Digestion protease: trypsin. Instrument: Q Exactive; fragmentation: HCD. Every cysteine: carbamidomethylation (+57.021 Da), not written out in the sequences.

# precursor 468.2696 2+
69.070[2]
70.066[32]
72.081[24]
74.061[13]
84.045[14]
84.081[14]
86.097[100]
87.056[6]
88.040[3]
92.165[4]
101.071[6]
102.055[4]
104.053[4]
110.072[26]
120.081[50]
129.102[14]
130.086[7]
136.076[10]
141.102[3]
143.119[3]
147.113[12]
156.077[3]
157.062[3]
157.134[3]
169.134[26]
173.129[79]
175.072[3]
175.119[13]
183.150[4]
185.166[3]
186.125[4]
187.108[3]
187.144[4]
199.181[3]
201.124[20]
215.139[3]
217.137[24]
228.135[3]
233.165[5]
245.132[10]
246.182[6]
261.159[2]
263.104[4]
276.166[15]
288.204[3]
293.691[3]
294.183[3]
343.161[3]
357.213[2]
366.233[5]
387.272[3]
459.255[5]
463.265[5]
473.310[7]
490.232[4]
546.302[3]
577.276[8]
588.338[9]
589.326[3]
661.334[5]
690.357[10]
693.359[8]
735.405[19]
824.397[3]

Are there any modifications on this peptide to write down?
No, none.

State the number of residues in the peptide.
It contains 8 residues.

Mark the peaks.
86.097 imm. L/I | 173.129 a2 | 120.081 imm. F | 201.124 b2 | 735.405 y6 | 84.081 imm. K-NH3 | 175.119 y1 | 588.338 y5 | 473.310 y4 | 233.165 internal LF-CO | 459.255 precursor-H2O++ | 186.125 internal GK | 288.204 y2 | 88.040 imm. D | 261.159 internal LF

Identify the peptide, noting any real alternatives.
- SLFDGKLR [fairly high]

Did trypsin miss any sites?
Missed sites: 1, after K6.